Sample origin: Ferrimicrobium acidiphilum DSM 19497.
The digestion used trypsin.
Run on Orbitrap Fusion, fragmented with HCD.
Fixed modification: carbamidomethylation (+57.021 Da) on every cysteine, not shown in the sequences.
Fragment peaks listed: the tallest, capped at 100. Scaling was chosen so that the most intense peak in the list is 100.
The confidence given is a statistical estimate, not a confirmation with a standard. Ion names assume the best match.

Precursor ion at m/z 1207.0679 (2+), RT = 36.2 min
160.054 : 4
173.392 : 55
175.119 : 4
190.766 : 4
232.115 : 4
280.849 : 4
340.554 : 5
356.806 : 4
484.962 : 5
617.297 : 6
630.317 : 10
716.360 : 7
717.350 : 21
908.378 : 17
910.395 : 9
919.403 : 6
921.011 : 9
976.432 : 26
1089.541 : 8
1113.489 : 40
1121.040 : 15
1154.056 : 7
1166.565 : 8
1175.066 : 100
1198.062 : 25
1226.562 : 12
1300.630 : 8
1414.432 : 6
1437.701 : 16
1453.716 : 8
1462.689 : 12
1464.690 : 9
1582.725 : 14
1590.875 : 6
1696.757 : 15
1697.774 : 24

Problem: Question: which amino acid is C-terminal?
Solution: R = arginine.

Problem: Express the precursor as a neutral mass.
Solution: Applying (m/z − 1.00728) × 2 yields 2412.121 Da.

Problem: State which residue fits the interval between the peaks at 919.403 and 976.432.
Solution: The observed gap, 57.029, agrees with the residue mass of glycine (G), 57.021.

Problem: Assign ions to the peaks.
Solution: {"1175.066": "parent-CH4SO²⁺", "1113.489": "y11", "976.432": "y10", "1198.062": "parent-H2O²⁺", "1697.774": "y16", "717.350": "y7", "1437.701": "b13", "1696.757": "b16", "1121.040": "y21²⁺", "1582.725": "y15", "1226.562": "y12", "630.317": "y6", "1300.630": "b12", "1453.716": "y14", "716.360": "b7", "617.297": "b6", "919.403": "y9", "175.119": "y1"}

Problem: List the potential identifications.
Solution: GDLAM[Oxidation]LVDENLIHGSDSPASAER, probability 99%

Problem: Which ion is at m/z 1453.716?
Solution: m/z 1453.716 is y14: the last 14 residues (NLIHGSDSPASAER), charge 1+.

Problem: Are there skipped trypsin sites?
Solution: Missed cleavages: none.

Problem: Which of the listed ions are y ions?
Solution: y1, y6, y7, y9, y10, y11, y12, y14, y15, y16 and y21.

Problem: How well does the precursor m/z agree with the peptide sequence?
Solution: The calculated value is m/z 1207.0686, and the resulting error is -0.6 ppm.